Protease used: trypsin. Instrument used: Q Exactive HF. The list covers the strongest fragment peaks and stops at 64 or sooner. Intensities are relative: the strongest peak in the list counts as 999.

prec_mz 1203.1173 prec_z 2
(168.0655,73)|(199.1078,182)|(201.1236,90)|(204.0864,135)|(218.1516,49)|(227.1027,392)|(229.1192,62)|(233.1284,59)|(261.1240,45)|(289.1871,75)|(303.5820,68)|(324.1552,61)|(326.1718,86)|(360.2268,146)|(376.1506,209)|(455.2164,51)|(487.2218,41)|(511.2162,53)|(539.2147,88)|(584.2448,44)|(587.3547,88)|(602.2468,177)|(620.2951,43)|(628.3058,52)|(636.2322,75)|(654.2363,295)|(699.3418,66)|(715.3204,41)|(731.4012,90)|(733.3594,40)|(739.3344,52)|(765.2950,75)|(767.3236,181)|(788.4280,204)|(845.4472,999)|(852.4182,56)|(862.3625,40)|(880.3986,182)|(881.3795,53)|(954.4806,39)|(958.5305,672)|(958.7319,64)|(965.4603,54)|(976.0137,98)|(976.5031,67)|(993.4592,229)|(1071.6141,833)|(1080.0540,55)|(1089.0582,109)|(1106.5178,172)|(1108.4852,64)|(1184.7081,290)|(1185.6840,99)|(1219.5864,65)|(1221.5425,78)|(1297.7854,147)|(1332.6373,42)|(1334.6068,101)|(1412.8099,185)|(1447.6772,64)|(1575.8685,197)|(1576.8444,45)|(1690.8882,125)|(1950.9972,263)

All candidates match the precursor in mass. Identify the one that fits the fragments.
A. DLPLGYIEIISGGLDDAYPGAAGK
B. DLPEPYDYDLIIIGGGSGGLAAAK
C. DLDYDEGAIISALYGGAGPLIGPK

It is B, DLPEPYDYDLIIIGGGSGGLAAAK. Per candidate, the matched b and y ions number 3 for A, 24 for B and 2 for C.

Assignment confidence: 99%
Interpreted peaks:
m/z 218.1516: y_2
m/z 289.1871: y_3
m/z 360.2268: y_4
m/z 587.3547: y_7
m/z 731.4012: y_9
m/z 788.4280: y_10
m/z 845.4472: y_11
m/z 958.5305: y_12
m/z 1071.6141: y_13
m/z 1184.7081: y_14
m/z 1297.7854: y_15
m/z 1412.8099: y_16
m/z 1575.8685: y_17
m/z 1690.8882: y_18
m/z 1950.9972: y_20
m/z 976.0137: y_20(2+)
m/z 1089.0582: y_22(2+)
m/z 229.1192: b_2
m/z 326.1718: b_3
m/z 455.2164: b_4
m/z 715.3204: b_6
m/z 1221.5425: b_10
m/z 1334.6068: b_11
m/z 1447.6772: b_12
m/z 1080.0540: y_22-18(2+)
m/z 201.1236: a_2
m/z 199.1078: int. PE-28
m/z 227.1027: int. PE
m/z 233.1284: int. PY-28
m/z 261.1240: int. PY
m/z 324.1552: int. PEP
m/z 376.1506: int. PYD
m/z 487.2218: int. PEPY
m/z 539.2147: int. PYDY
m/z 602.2468: int. PEPYD
m/z 654.2363: int. PYDYD
m/z 767.3236: int. PYDYDL